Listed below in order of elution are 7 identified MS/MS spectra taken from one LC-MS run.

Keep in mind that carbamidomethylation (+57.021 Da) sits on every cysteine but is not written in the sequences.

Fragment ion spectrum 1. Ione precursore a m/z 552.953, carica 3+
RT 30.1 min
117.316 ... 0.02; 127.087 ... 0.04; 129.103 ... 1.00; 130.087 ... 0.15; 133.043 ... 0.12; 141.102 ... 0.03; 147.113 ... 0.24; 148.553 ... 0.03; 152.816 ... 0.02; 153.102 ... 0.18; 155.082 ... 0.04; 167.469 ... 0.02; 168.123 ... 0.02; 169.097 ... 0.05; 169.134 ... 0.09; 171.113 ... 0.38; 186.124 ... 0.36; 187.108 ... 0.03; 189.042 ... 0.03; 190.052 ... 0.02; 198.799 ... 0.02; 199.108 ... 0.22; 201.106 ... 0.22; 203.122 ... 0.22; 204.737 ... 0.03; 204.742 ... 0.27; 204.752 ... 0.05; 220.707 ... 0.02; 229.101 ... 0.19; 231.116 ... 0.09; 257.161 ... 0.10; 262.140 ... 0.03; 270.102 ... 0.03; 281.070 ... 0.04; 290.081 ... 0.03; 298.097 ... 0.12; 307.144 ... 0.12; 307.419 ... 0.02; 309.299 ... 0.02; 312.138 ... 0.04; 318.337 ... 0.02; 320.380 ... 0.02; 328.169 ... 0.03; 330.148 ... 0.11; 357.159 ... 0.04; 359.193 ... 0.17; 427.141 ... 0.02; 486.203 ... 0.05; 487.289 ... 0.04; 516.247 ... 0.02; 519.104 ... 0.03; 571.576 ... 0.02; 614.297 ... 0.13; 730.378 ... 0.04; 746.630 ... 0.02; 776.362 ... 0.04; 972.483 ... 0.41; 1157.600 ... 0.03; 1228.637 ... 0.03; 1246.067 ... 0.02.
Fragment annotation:
  129.103 y1-H2O
  130.087 y1-NH3
  133.043 imm C(cam)
  147.113 y1
  171.113 a2
  199.108 b2
  257.161 int. AGK
  262.140 y2
  312.138 b3-H2O
  328.169 int. PMV
  330.148 b3
  357.159 int. PVC
  359.193 y3
  486.203 int. PVCE
  487.289 y4
  614.297 int. PVCEK
  776.362 y6
  972.483 y8
  1157.600 y10
  1228.637 y11
Leading candidate: TPMVAGKPVCEKPDK [confident]
Matched intensity: 55%

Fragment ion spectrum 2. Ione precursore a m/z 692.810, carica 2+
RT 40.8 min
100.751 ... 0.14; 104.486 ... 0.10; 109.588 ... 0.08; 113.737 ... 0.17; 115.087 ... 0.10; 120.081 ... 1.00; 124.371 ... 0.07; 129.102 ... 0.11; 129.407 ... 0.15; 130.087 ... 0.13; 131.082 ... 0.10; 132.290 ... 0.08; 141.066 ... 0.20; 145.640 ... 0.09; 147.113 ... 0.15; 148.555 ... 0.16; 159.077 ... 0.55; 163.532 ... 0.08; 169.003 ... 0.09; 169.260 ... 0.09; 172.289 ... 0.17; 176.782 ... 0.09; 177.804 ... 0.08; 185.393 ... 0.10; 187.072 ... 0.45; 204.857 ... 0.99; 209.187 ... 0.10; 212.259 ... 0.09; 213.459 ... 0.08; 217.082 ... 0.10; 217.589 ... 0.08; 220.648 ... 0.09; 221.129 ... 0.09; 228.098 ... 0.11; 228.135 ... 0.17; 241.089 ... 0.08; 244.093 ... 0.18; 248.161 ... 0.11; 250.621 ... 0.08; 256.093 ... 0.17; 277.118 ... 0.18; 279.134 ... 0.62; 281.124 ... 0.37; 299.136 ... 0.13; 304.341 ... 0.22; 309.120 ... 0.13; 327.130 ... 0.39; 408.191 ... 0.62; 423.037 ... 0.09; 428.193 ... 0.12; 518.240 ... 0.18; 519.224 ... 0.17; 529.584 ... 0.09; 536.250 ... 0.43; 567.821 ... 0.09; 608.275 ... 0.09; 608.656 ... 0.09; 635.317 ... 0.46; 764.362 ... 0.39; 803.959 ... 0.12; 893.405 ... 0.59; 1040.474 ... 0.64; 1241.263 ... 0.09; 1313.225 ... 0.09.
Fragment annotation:
  120.081 imm F
  129.102 y1-H2O
  130.087 y1-NH3
  147.113 y1
  159.077 a2
  187.072 b2
  228.135 int. VQ
  244.093 b3
  248.161 y2
  277.118 int. FE
  327.130 b4-H2O
  408.191 y3
  518.240 y4-H2O
  519.224 y4-NH3
  536.250 y4
  635.317 y5
  764.362 y6
  893.405 y7
  1040.474 y8
Leading candidate: ADGTFEEVQCTK [confident]
Matched intensity: 51%

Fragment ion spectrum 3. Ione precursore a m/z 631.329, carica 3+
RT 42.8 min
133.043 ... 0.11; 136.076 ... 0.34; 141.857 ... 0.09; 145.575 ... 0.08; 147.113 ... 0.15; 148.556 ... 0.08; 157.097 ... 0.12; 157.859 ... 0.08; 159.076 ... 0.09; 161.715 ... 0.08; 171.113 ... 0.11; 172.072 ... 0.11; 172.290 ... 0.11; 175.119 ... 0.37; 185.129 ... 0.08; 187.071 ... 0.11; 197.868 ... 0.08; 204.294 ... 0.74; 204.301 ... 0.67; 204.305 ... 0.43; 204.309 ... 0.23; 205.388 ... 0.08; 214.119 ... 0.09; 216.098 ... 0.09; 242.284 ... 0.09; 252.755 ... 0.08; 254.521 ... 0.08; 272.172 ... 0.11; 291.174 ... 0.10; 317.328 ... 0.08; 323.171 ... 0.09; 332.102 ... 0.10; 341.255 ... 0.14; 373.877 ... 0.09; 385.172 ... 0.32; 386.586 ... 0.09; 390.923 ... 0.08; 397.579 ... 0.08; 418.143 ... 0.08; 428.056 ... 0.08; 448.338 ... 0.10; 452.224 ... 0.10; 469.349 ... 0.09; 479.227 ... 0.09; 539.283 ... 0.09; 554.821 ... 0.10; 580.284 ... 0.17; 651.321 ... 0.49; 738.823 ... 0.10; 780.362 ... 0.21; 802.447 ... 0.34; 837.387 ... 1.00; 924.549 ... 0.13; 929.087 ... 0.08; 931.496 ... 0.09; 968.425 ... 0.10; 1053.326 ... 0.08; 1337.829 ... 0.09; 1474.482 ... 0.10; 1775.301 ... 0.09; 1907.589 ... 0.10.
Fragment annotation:
  136.076 imm Y
  175.119 y1
  341.255 b3
  385.172 int. PTAD
  452.224 y3
  469.349 b4
  580.284 y4
  651.321 y5
  780.362 y6
  837.387 y7
  924.549 b9
  968.425 y8
Leading candidate: KLVKPTADAMGEAQNYR [confident]
Matched intensity: 35%

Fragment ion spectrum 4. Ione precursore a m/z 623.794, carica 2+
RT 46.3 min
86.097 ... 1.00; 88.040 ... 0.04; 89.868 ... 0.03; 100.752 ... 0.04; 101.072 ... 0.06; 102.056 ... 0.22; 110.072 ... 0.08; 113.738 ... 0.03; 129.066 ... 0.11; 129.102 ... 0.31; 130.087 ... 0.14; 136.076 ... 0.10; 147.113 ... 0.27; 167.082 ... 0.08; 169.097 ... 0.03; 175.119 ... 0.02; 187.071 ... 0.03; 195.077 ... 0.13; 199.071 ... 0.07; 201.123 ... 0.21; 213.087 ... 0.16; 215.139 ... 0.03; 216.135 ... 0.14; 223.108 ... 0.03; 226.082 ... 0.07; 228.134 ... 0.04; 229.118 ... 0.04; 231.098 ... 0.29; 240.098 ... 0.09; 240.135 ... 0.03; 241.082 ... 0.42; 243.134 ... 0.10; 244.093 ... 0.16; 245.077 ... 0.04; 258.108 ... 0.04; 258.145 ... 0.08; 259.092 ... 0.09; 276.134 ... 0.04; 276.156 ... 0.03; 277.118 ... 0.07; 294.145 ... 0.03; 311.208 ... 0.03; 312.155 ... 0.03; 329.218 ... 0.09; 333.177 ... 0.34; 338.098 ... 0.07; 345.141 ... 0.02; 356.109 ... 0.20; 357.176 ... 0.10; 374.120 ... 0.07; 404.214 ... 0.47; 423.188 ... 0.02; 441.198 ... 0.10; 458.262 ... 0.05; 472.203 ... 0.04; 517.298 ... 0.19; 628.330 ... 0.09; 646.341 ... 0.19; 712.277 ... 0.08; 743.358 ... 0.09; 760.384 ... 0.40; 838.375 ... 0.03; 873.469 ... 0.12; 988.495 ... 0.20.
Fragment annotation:
  86.097 imm L/I
  88.040 imm D
  101.072 int. AG-CO
  102.056 a1
  129.066 int. AG
  129.102 y1-H2O
  130.087 y1-NH3
  147.113 y1
  187.071 int. GE
  201.123 int. DL-CO
  215.139 int. EI-CO
  226.082 int. NE-H2O
  228.134 int. LN
  229.118 int. DL
  231.098 a2
  240.098 int. AGE-H2O
  241.082 b2-H2O
  243.134 int. EI
  244.093 int. NE
  245.077 int. ED
  258.108 int. AGE
  258.145 y2-H2O
  259.092 b2
  276.156 y2
  333.177 y3
  356.109 b3-H2O
  357.176 int. LNE
  374.120 b3
  404.214 y4
  472.203 int. EDLN
  517.298 y5
  628.330 y6-H2O
  646.341 y6
  712.277 b6-H2O
  743.358 y7-NH3
  760.384 y7
  873.469 y8
  988.495 y9
Leading candidate: EEDLNEIAGEK [confident]
Matched intensity: 81%

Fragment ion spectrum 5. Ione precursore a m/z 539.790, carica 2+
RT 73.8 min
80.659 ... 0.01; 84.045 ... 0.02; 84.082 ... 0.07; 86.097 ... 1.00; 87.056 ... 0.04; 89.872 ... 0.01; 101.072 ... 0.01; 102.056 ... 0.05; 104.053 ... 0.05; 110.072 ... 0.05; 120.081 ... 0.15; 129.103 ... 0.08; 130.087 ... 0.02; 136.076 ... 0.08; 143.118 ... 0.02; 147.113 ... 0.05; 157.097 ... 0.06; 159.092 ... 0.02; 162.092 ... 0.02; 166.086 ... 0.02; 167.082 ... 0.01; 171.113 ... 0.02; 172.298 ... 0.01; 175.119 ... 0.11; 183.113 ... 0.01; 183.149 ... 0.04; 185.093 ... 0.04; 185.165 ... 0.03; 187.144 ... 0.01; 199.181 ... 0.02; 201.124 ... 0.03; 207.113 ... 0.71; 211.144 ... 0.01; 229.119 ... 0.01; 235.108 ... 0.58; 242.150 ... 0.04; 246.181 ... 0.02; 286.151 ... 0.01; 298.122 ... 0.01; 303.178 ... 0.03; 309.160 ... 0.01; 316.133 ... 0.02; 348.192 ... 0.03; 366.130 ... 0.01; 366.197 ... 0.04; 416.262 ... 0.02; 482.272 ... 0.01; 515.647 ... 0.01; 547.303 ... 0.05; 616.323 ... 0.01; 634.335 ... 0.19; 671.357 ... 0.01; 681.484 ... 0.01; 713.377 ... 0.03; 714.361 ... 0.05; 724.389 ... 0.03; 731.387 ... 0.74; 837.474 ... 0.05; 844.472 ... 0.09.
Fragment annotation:
  84.045 imm Q-NH3
  86.097 imm L/I
  101.072 imm Q
  104.053 imm M
  120.081 imm F
  157.097 int. PS-CO
  167.082 int. PS-H2O
  175.119 y1
  183.149 int. LP-CO
  185.093 int. PS
  207.113 a2
  211.144 int. LP
  235.108 b2
  242.150 int. LQ
  286.151 y2-NH3
  298.122 int. PSM-H2O
  303.178 y2
  309.160 y5-NH3++
  316.133 int. PSM
  348.192 b3
  366.197 y6++
  416.262 y3
  547.303 y4
  616.323 y5-H2O
  634.335 y5
  713.377 y6-H2O
  714.361 y6-NH3
  731.387 y6
  844.472 y7
Leading candidate: SFLPSMLQR [confident]
Matched intensity: 83%

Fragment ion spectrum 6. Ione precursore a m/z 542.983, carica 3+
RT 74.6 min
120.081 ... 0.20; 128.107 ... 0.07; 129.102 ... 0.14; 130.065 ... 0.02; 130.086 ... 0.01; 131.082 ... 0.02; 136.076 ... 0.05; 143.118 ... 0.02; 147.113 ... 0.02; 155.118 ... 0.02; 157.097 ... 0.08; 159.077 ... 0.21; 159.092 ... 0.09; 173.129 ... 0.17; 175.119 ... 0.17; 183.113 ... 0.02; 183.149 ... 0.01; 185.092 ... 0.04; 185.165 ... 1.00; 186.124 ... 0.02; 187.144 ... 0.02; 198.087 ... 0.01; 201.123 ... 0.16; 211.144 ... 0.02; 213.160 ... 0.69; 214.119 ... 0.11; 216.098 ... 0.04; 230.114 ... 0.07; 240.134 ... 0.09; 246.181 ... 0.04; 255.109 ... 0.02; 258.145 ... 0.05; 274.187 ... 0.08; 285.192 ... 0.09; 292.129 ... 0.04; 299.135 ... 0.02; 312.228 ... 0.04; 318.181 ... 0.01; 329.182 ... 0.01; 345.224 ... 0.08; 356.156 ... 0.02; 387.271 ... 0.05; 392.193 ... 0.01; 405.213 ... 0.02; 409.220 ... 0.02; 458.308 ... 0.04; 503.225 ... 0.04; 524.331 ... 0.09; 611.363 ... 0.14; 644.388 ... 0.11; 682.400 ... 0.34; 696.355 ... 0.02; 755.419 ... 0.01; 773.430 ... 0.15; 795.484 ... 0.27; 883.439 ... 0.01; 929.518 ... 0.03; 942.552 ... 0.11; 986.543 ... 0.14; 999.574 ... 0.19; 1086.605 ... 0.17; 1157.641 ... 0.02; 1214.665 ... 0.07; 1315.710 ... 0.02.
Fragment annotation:
  120.081 imm F
  131.082 int. TG-CO
  159.077 int. TG
  173.129 int. VT-CO
  175.119 y1
  183.113 int. VT-H2O
  185.165 a2
  198.087 int. GAS-H2O
  201.123 int. VT
  213.160 b2
  216.098 int. GAS
  230.114 int. TGA
  240.134 int. VTG-H2O
  258.145 int. VTG
  274.187 y2
  292.129 int. SGF
  312.228 b3
  318.181 int. GFL
  329.182 int. VTGA
  387.271 y3
  405.213 int. SGFL
  409.220 int. LASH
  524.331 y4
  611.363 y5
  682.400 y6
  795.484 y7
  942.552 y8
  999.574 y9
  1086.605 y10
  1157.641 y11
  1214.665 y12
  1315.710 y13
Leading candidate: VLVTGASGFLASHIVR [confident]
Matched intensity: 75%

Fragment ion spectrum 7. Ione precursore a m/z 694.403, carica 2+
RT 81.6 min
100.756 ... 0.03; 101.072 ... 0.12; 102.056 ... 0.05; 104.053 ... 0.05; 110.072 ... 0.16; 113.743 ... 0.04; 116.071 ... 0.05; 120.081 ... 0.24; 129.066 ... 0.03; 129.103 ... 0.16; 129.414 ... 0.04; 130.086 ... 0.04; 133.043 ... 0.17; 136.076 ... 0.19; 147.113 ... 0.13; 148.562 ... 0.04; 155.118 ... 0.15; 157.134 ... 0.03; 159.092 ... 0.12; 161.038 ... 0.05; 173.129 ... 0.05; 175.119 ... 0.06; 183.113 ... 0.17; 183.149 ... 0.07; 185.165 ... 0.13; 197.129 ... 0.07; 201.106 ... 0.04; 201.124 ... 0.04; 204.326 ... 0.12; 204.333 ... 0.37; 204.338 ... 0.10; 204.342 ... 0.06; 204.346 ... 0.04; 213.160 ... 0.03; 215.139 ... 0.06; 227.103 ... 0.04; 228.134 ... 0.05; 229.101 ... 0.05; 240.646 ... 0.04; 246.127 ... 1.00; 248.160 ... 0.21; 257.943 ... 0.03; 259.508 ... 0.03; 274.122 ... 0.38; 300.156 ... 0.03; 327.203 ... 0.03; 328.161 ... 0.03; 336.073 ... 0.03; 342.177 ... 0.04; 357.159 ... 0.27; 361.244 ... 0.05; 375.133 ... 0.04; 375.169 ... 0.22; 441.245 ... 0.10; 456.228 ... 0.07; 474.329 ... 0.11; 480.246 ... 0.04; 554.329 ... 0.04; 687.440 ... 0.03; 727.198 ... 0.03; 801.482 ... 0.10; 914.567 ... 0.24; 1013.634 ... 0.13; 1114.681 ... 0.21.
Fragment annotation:
  129.103 y1-H2O
  130.086 y1-NH3
  133.043 a1
  147.113 y1
  173.129 int. TV-CO
  183.113 int. TV-H2O
  185.165 int. VL-CO
  197.129 int. LT-H2O
  201.124 int. TV
  213.160 int. VL
  215.139 int. LT
  228.134 int. LN
  246.127 a2
  248.160 y2
  274.122 b2
  327.203 int. VLN
  328.161 int. NNV
  342.177 int. LNN
  357.159 b3-H2O
  361.244 y3
  375.169 b3
  441.245 int. VLNN
  456.228 b4-H2O
  474.329 y4
  687.440 y6
  801.482 y7
  914.567 y8
  1013.634 y9
  1114.681 y10
Leading candidate: CLTVLNNVLLTK [confident]
Matched intensity: 62%

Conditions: The sample was digested using trypsin. Mass spectrometer used: Q Exactive.